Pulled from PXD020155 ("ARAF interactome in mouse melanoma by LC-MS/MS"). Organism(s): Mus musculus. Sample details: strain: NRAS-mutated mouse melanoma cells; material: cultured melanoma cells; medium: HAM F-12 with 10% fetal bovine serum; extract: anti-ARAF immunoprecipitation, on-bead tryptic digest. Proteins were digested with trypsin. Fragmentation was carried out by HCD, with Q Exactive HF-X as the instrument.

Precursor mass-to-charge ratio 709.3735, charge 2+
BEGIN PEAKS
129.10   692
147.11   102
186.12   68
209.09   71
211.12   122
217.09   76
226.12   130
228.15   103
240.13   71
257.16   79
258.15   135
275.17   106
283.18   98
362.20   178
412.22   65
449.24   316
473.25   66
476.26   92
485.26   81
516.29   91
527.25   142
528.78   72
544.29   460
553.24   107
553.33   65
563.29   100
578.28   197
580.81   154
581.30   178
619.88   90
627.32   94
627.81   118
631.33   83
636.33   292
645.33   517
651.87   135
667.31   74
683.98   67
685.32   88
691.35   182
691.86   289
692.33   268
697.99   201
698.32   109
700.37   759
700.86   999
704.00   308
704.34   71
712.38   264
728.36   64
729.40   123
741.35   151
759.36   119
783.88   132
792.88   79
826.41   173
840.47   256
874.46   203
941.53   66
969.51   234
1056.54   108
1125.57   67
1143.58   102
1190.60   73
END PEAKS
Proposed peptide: ARGTSAPAKESSQK
Probability correct: 0.99
Modified residues: none | Chemical formula: C57H100N20O22 | Precursor mass error: +0.2 ppm | Share of listed intensity explained: 59% | Bonds covered: 9 of 13 | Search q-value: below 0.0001 | Protein match: Treacle protein (Tcof1, O08784) | Residues: 376-389
Marked peaks:
| m/z | ion |
|---|---|
| 129.10 | y1-H2O |
| 147.11 | y1 |
| 211.12 | b2-NH3 |
| 228.15 | b2 |
| 240.13 | internal-APA |
| 257.16 | y2-H2O |
| 258.15 | y2-NH3 |
| 275.17 | y2 |
| 362.20 | y3 |
| 449.24 | y4 |
| 473.25 | b5 |
| 476.26 | b10-H2O^2+ |
| 485.26 | b10^2+ |
| 516.29 | a6 |
| 528.78 | b11^2+ |
| 544.29 | b6 |
| 563.29 | b12-H2O^2+ |
| 578.28 | y5 |
| 627.32 | b13-H2O^2+ |
| 627.81 | b13-NH3^2+ |
| 636.33 | b13^2+ |
| 700.37 | parent-H2O^2+ |
| 700.86 | parent-NH3^2+ |
| 712.38 | b8 |
| 840.47 | b9 |
| 874.46 | y8 |
| 969.51 | b10 |
| 1056.54 | b11 |
| 1125.57 | b12-H2O |
| 1143.58 | b12 |
| 1190.60 | y12 |